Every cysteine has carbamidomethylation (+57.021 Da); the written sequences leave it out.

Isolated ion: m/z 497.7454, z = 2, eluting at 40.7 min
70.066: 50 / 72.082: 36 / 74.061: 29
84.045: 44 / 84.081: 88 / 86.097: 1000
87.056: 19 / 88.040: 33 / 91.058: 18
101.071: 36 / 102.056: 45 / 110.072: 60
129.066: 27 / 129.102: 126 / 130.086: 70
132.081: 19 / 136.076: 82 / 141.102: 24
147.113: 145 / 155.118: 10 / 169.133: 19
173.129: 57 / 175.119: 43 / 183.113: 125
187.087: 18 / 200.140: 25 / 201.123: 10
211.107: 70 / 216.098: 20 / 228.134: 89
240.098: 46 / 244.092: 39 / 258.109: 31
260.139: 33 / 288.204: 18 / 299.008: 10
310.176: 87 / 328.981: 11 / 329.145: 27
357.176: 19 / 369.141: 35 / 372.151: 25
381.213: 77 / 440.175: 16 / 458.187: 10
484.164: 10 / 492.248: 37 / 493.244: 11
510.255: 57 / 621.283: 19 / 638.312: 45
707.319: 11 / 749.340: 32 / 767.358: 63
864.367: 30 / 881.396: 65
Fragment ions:
ion	m/z
imm E-H2O	84.045
imm K-NH3	84.081
imm L/I	86.097
imm N	87.056
imm Q	101.071
imm E	102.056
y1-H2O	129.102
y1-NH3	130.086
imm Y	136.076
y1	147.113
a2	200.140
b2-NH3	211.107
internal NE-CO	216.098
b2	228.134
internal EQ-H2O	240.098
internal NE	244.092
internal EQ	258.109
y2	310.176
internal QEA	329.145
b3	357.176
internal NEQ	372.151
y3	381.213
internal EQEA	458.187
y4-H2O	492.248
y4	510.255
y5-NH3	621.283
y5	638.312
y6-H2O	749.340
y6	767.358
y7-NH3	864.367
y7	881.396
What it could be: {"LNEQEAYK": "99%"}
Formula: C43H67N11O16 | Error: -0.5 ppm | Intensity explained: 78% | Cleavages seen: 7 of 7 | Order not fixed by the main ion series: none

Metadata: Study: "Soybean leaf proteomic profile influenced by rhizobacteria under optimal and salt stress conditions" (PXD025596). Derived from Glycine max. Soybean seeds were inoculated with the rhizobacteria Rhizobium sp. SL42, Hydrogenophaga sp. SL48, or both, with or without Bradyrhizobium japonicum, and grown under optimal or 150 mM NaCl conditions. Leaf proteomes were compared between inoculated and control plants to study growth promotion and salt stress responses. Recorded for this sample: material: leaf; setting: growth chamber, vermiculite; time: 28 days after planting. Digestion protease: trypsin. Data were collected on Q Exactive HF.